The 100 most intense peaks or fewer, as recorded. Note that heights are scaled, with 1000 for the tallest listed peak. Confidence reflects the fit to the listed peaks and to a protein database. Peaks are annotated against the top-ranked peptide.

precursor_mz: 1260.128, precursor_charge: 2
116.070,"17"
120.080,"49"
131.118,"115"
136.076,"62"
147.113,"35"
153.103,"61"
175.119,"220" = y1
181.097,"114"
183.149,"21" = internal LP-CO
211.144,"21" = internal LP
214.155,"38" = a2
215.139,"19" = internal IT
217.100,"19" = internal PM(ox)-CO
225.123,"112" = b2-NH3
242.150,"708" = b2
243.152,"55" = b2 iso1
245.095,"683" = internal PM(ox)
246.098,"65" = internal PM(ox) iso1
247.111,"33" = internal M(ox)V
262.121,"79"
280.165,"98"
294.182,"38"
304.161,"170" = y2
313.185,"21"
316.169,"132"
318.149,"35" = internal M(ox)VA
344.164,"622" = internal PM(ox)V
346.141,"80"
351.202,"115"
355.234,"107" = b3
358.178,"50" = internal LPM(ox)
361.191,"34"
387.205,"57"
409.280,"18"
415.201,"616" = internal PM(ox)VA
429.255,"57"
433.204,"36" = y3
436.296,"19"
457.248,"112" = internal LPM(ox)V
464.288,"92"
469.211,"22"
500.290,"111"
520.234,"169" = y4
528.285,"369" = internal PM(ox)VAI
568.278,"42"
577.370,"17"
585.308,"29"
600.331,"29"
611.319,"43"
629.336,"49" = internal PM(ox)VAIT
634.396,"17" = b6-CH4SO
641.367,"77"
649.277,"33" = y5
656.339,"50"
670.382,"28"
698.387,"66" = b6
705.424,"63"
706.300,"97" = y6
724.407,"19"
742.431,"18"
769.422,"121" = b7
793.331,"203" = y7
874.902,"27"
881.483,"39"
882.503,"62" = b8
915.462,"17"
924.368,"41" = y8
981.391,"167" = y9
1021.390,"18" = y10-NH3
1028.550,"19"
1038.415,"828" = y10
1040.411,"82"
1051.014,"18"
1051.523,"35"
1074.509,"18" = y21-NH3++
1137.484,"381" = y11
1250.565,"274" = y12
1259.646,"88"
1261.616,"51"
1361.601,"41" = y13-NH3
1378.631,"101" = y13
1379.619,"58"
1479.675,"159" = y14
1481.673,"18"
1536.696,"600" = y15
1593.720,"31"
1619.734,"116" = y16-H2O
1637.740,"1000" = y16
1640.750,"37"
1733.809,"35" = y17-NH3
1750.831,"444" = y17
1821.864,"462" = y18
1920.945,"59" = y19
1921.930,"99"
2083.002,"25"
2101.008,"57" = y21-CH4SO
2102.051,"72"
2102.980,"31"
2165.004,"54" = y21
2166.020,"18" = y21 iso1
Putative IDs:
  LQLPM(ox)VAITGTQLVGGMSGESEER - 99%
Formula: C105H179N29O38S2
Calculated monoisotopic mass: 2518.2407 Da
Explained intensity: 79%
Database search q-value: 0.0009
Protein: Nuclear valosin-containing protein-like (LOC118267430, A0A2H1WAY0)
Protein's organism: Spodoptera frugiperda
Observed mass: 2518.241 Da
Order not shown by the fragments: L1-Q2, P4-M5

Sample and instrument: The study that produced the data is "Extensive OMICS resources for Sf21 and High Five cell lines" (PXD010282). Organisms in this study: Spodoptera frugiperda and Trichoplusia ni. Experimental condition: strain: Sf21; material: cells; extract: tryptic peptides, high pH reversed-phase prefractionated; method: MaxQuant Andromeda peak list, HCD FTMS. Proteins were subjected to digestion with trypsin. Note that fragments of known charge are reported as if singly charged.